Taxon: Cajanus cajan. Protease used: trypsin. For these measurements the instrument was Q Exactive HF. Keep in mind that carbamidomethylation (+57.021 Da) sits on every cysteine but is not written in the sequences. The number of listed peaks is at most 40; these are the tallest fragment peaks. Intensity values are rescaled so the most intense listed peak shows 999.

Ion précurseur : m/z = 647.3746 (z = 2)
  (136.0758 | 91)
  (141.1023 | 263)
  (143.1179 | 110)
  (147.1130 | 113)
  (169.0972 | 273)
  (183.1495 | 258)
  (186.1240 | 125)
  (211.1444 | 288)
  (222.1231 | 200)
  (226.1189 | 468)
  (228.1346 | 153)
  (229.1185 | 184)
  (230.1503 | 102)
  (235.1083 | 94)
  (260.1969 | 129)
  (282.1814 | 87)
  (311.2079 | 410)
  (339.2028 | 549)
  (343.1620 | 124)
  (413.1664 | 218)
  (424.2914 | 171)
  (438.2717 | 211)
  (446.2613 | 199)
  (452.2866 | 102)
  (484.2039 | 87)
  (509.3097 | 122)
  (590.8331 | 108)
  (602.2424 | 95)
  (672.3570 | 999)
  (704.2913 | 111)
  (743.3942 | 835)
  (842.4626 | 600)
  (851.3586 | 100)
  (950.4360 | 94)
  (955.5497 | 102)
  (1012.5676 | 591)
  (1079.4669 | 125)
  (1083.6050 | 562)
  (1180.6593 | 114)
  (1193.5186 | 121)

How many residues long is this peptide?
Length: 13 residues.

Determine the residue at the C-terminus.
Residue: lysine (K).

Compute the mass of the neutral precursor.
(m/z − 1.00728) × 2 = 1292.735 Da.

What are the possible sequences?
#1 LPAGLVAPEGELK - almost certain

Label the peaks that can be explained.
y6 = 672.3570 | y7 = 743.3942 | y8 = 842.4626 | y10 = 1012.5676 | y11 = 1083.6050 | b4 = 339.2028 | int(PAG) = 226.1189 | a4 = 311.2079 | b2 = 211.1444 | int(PA) = 169.0972 | int(PA-CO) = 141.1023 | a2 = 183.1495 | int(PEGE) = 413.1664 | int(PAGLV) = 438.2717 | y4 = 446.2613 | a5 = 424.2914 | y2 = 260.1969 | int(PAGLVA) = 509.3097 | y12 = 1180.6593 | y1 = 147.1130 | y12++ = 590.8331 | b5 = 452.2866 | y9 = 955.5497 | b3 = 282.1814

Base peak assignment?
m/z 672.3570 is identified as y6, representing the last 6 residues (PEGELK), charge 1+.

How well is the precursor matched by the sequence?
By calculation the m/z is 647.3743, which means an error of +0.5 ppm.

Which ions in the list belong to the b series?
b2, b3, b4 and b5.

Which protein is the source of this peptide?
Probable 6-phosphogluconolactonase (KK1_033096, A0A151RS78), residues 289 to 301.